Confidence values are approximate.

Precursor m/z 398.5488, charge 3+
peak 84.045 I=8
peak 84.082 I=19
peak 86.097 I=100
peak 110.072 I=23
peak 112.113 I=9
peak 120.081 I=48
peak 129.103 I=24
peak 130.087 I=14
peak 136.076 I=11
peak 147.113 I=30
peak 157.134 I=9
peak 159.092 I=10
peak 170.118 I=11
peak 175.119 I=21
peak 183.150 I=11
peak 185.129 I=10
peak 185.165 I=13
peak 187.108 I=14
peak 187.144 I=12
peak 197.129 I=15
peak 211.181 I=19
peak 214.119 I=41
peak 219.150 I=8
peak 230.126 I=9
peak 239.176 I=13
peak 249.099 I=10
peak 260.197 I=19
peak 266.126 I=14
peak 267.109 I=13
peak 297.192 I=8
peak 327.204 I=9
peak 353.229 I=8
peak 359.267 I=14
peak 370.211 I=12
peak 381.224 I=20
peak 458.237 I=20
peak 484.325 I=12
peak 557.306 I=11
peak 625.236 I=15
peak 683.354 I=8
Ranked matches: {"EHWDGPIVLK": "confident"}
Modifications: none; Molecular formula: C56H84N14O15; Calculated mass: 1192.6241 Da; Precursor mass error: +0.4 ppm; Matched intensity: 43%; Bond coverage: 5 of 9; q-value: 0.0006; Source protein: Lactate 2-monooxygenase (SRIMR7_36960, A0ABY3ZBR5); Position in protein: 254-263; Protein's organism: Streptomyces rimosus; Measured neutral mass: 1192.625 Da; Order not shown by the fragments: E1-H2, W3-G5, P6-I7
Ion assignments: 147.113 [y1]; 260.197 [y2]; 359.267 [y3]; 267.109 [b2]; 625.236 [b5]; 129.103 [y1-H2O]; 130.087 [y1-NH3]; 249.099 [b2-H2O]; 84.045 [immonium E-H2O]; 84.082 [immonium K-NH3]; 86.097 [immonium L/I]; 110.072 [immonium H]; 159.092 [immonium W]

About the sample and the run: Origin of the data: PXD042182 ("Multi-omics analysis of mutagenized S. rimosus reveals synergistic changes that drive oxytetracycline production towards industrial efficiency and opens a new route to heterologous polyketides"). Derived from Streptomyces rimosus subsp. rimosus. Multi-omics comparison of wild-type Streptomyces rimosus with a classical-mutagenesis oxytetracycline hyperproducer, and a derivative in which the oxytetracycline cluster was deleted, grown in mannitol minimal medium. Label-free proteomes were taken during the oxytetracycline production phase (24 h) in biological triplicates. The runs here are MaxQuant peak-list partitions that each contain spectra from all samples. Recorded for this sample: material: cells. The peptides come from proteins digested with trypsin. Mass spectrometer used: Q Exactive HF. Fragments with a clear isotope pattern were recalculated as singly charged ions.